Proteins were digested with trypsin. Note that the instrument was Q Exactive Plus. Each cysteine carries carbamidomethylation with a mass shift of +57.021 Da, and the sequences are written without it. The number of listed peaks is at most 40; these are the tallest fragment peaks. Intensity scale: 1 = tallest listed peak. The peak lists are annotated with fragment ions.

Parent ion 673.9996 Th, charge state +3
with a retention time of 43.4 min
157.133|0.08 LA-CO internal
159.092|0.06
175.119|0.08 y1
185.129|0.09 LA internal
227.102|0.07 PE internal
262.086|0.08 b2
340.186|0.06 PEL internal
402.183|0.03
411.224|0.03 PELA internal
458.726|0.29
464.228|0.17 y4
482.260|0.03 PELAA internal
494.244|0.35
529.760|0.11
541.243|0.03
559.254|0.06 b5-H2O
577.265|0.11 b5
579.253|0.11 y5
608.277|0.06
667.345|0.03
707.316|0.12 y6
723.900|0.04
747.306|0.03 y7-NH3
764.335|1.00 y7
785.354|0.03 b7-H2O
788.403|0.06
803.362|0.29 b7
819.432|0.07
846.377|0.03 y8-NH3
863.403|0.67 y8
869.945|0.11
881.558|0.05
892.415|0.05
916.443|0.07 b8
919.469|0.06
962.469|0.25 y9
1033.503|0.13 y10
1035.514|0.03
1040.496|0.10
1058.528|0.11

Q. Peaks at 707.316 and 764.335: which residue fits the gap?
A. Difference 57.019, in line with glycine (G) (residue mass 57.021).

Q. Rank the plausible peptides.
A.
1. TCTLTPELAAVVGQDSMAR (99%)

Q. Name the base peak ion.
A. m/z 764.335 is y7: the last 7 residues (GQDSMAR), charge 1+.

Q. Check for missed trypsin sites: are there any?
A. No missed sites.